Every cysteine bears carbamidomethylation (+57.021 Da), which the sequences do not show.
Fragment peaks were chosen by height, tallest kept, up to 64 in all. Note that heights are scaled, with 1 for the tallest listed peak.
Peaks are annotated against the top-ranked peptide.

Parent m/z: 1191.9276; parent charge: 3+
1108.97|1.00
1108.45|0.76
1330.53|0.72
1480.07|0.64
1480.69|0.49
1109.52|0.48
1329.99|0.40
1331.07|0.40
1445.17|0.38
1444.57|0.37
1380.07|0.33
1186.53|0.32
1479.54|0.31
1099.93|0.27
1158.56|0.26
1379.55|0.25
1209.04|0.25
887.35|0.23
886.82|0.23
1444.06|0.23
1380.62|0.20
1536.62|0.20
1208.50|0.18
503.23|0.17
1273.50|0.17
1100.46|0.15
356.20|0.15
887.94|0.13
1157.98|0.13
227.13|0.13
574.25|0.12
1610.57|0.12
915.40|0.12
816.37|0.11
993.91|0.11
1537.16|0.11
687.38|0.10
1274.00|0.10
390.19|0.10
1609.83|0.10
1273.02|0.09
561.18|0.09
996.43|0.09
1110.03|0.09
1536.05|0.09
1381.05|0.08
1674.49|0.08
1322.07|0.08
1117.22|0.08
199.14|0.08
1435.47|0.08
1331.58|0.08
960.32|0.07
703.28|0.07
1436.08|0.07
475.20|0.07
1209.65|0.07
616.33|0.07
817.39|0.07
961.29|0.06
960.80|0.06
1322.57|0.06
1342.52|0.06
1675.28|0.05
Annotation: 1108.97 (y18++) | 1330.53 (y22++) | 1480.07 (y25++) | 1444.57 (y24++) | 1380.07 (y23++) | 1158.56 (b10) | 1209.04 (y20++) | 886.82 (y14++) | 1536.62 (y26++) | 503.23 (b4) | 1273.50 (y21++) | 356.20 (b3) | 1157.98 (y19++) | 227.13 (b2) | 915.40 (b8) | 816.37 (b7) | 687.38 (b6) | 1609.83 (y27++) | 561.18 (y4) | 996.43 (y16++) | 1674.49 (y28++) | 199.14 (a2) | 960.32 (y15++) | 475.20 (a4) | 616.33 (b5) | 817.39 (b7 isotope)
First choice: ILEFLAEVNETVPQAFPTHYEEALRDQEER
Confidence: confident, 99%
Alternatives: none
Molecular formula: C159H241N41O53 | Backbone bonds with an ion: 15 of 29 | Protein match: Melanoma-associated antigen B4 (Mageb4, A2A9R3) | Position in protein: 288-317 | Measured neutral mass: 3572.761 Da | Residues the ladder does not order: P13-Q14, P17-D26, Q27-R30

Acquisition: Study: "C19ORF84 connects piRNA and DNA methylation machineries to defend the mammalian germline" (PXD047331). The sample is from Mus musculus. The protease here was trypsin. Fragmentation was carried out by HCD, with Orbitrap Fusion Lumos as the instrument. Fragment m/z values are accurate only to about 0.5.